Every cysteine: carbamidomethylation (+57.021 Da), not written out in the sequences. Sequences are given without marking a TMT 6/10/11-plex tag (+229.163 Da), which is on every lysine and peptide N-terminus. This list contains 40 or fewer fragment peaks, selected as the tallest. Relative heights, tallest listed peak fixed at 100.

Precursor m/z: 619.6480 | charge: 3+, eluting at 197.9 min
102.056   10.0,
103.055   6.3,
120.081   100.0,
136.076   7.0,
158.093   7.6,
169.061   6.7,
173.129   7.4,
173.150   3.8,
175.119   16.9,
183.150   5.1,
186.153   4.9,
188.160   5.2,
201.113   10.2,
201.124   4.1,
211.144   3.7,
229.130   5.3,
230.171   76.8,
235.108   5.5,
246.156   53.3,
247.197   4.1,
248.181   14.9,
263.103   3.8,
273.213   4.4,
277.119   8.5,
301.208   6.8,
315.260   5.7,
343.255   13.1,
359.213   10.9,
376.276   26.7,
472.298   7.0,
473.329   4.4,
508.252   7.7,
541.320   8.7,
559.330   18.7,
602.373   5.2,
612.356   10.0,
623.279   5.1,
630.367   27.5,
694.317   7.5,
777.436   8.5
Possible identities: {"ELSAFEGSLADFDAR": 0.99}
Molecular formula: C79[13C]4H126N19[15N]O28
Calculated monoisotopic mass: 1855.9155 Da
Error: +3.6 ppm
Matched intensity: 76%
Bonds covered: 10 of 14
Protein: Alkyl hydroperoxide reductase subunit C/ Thiol specific antioxidant domain-containing protein (EMIHUDRAFT_443238, R1EWC7)
Protein positions: 39-53
Species: Emiliania huxleyi
Peak assignments:
mz,ion
175.119,y1
246.156,y2
508.252,y4
623.279,y5
694.317,y6
359.213,b1
472.298,b2
559.330,b3
630.367,b4
777.436,b5
158.093,y1-NH3
229.130,y2-NH3
541.320,b3-H2O
612.356,b4-H2O
602.373,a4
173.129,internal LS-CO
201.124,internal LS
235.108,internal DF-CO
263.103,internal DF
277.119,internal FE
102.056,E immonium
120.081,F immonium
230.171,intact tag

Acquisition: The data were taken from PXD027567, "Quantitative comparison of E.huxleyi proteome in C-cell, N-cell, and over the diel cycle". The sample under study is from Emiliania huxleyi. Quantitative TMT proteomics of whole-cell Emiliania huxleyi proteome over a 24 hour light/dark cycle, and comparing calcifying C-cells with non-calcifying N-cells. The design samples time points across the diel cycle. The protease here was trypsin. Instrument: Q Exactive HF; fragmentation: HCD.